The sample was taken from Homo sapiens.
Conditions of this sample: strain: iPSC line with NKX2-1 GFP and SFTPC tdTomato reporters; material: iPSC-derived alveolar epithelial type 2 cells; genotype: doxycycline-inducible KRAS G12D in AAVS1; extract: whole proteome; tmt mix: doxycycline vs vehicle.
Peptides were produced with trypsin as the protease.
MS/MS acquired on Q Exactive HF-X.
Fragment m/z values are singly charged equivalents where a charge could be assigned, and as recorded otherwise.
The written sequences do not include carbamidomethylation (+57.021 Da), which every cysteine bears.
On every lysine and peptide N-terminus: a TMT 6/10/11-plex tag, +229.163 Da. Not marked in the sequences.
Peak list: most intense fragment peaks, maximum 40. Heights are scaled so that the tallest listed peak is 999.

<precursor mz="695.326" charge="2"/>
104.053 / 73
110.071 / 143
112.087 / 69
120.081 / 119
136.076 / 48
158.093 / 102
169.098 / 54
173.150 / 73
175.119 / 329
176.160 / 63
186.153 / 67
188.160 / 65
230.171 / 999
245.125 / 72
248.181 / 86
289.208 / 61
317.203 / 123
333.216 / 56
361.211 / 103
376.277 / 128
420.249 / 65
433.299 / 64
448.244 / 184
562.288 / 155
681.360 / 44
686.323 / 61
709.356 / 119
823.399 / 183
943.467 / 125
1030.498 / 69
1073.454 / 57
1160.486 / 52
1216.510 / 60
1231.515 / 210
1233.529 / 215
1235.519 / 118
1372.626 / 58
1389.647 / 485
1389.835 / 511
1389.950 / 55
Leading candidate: SMNFNMSSSR
P(correct): 99%
Alternative assignments: none
Molecular formula: C53[13C]4H93N16[15N]O19S2
Explained intensity: 58%
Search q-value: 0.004
Fragment ions: 230.171 -> cleaved tag, 1389.647 -> precursor+, 175.119 -> y1+, 448.244 -> b2+, 823.399 -> b5+, 562.288 -> b3+, 317.203 -> b1+, 120.081 -> immonium F, 709.356 -> b4+, 158.093 -> y1-NH3+, 104.053 -> immonium M, 245.125 -> y2-NH3+, 112.087 -> immonium R-NH3, 420.249 -> a2+, 686.323 -> precursor-H2O++, 289.208 -> a1+, 1073.454 -> y9+, 681.360 -> a4+